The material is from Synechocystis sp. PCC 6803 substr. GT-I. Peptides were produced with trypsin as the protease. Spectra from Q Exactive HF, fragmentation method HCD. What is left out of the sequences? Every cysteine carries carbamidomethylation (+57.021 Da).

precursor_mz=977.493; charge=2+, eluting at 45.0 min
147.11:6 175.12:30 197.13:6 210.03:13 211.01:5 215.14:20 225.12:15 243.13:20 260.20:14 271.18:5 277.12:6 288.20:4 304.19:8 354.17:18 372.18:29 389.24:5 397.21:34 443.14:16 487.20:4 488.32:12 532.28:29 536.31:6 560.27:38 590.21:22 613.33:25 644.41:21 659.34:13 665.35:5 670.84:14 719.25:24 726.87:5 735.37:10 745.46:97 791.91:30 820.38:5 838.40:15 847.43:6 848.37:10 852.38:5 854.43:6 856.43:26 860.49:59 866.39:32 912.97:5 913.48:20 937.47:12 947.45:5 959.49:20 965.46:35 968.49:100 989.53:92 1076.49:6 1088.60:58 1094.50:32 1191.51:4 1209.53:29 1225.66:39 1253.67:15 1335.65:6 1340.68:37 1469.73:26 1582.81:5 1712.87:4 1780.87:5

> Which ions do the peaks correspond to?
y(1)	175.12
y(2)	288.20
y(4)	488.32
y(6)	644.41
y(7)	745.46
y(8)	860.49
y(9)	989.53
y(10)	1088.60
y(11)	1225.66
y(11)²⁺	613.33
y(12)	1340.68
y(12)²⁺	670.84
y(13)	1469.73
y(13)²⁺	735.37
y(14)	1582.81
y(14)²⁺	791.91
y(15)²⁺	856.43
y(16)²⁺	912.97
b(2)	243.13
b(3)	372.18
b(7)	866.39
b(8)	965.46
b(9)	1094.50
b(10)	1209.53
y(2)-NH3	271.18
y(15)-H2O²⁺	847.43
b(2)-H2O	225.12
b(3)-H2O	354.17
b(7)-H2O	848.37
b(8)-H2O	947.45
b(9)-H2O	1076.49
b(10)-H2O	1191.51
a(2)	215.14
a(7)	838.40
a(8)	937.47
p-H2O²⁺	968.49
internal-ELED	487.20

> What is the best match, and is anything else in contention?
EIELEDHVEN[+0.9840]TGVSLIR (99%)

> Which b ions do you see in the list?
b2, b3, b7, b8, b9 and b10.

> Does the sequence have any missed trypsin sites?
None were missed.